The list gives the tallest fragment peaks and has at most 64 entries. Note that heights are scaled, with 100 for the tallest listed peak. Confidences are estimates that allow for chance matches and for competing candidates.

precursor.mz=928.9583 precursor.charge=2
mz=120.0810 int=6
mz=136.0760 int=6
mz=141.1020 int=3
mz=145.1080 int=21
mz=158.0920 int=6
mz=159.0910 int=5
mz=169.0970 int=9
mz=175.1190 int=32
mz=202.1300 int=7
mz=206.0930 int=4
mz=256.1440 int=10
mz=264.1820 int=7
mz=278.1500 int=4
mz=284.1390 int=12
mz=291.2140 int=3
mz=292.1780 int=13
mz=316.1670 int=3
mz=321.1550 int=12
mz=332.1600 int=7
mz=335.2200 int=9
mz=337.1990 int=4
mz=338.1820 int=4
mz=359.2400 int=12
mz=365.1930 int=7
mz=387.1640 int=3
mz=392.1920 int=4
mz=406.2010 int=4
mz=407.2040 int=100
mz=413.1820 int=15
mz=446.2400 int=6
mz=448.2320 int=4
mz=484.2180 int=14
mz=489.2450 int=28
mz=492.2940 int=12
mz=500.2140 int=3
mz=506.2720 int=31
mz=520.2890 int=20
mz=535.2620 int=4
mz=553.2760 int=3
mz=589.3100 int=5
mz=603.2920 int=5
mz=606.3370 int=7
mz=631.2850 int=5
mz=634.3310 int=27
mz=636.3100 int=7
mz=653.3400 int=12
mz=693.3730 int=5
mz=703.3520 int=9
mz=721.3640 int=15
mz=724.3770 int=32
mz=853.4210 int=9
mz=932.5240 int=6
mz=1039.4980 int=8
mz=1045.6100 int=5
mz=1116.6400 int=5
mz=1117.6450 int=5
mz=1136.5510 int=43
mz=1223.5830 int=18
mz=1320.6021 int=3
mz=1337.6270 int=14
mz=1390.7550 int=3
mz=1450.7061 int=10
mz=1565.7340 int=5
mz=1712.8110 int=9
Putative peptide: (+144.10)-FDLNSPWEAFPAYR (99%)
Modifications: an iTRAQ 4-plex tag on the N-terminus | Mass error: +0.3 ppm | Intensity explained: 85% | Cleavages seen: 12 of 13 | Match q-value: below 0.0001 | Order not fixed by the main ion series: P11-A12
Peak labels:
120.0810	imm. F
136.0760	imm. Y
141.1020	int. PA-CO
145.1080	intact tag
158.0920	y1-NH3
159.0910	imm. W
169.0970	int. PA
175.1190	y1
256.1440	int. PW-CO
264.1820	a1
284.1390	int. PW
292.1780	b1
316.1670	int. AFP
321.1550	y2-NH3
332.1600	int. PAY
338.1820	y2
387.1640	int. WEA
392.1920	y3-NH3
407.2040	b2
413.1820	int. PWE
484.2180	int. PWEA
489.2450	y4-NH3
492.2940	a3
500.2140	int. SPWE
506.2720	y4
520.2890	b3
603.2920	y10-H2O^2
606.3370	a4
631.2850	int. PWEAF
634.3310	b4
636.3100	y5-NH3
653.3400	y5
693.3730	a5
703.3520	b5-H2O
721.3640	b5
724.3770	y6
853.4210	y7
1039.4980	y8
1136.5510	y9
1223.5830	y10
1320.6021	y11-NH3
1337.6270	y11
1450.7061	y12
1565.7340	y13

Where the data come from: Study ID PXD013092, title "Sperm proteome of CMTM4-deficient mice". Sampled organism(s): Mus musculus. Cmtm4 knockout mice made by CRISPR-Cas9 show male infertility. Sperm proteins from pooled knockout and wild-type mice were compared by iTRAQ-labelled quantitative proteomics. The sample: material: sperm; itraq mix: Cmtm4 knockout and wild type. Peptides were produced with trypsin as the protease. The instrument was Q Exactive.